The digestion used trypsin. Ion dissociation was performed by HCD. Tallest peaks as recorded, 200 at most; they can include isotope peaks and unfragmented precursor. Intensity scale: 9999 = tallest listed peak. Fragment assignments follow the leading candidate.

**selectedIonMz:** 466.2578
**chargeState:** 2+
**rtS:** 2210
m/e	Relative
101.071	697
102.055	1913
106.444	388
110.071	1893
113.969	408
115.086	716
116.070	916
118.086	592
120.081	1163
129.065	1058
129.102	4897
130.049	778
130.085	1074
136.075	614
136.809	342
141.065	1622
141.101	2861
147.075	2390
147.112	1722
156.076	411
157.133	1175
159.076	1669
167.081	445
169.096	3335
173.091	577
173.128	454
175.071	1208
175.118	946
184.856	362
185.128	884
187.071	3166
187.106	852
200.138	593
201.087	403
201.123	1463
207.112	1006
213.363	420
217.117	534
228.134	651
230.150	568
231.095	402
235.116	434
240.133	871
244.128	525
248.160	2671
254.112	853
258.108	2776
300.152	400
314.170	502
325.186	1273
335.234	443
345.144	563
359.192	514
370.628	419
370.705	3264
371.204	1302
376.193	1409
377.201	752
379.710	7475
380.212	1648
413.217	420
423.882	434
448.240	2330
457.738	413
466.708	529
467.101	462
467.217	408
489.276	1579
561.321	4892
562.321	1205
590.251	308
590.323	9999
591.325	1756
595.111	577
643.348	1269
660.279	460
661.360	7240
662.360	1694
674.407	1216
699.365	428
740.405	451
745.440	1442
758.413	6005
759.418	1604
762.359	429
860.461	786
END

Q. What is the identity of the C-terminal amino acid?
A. Lysine (K).

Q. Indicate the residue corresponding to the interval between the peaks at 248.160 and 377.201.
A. The gap comes to 129.041. The residue that fits is glutamate (E), residue mass 129.043.

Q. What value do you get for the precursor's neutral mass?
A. By the relation M = (m/z − 1.00728) × 2, M is 930.501 Da.

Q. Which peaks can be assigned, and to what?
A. y1 +K at 147.112 | y2 +T at 248.160 | y3 +E at 377.201 | y4 +A at 448.240 | y5 +I at 561.321 | y6 +I at 674.407 | y7 +A at 745.440 | y8 +D at 860.461 | b2 +AD at 187.071 | b3 +A at 258.108 | y1-H2O at 129.102 | y1-NH3 at 130.085 | y2-H2O at 230.150 | y3-H2O at 359.192 | a2 at 159.076 | prec-NH3^2+ at 457.738 | int. DAI at 300.152 | int. IAE at 314.170 | imm(E) at 102.055 | y5 isotope at 562.321

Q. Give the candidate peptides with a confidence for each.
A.
- ADAIIAETK, probability 99%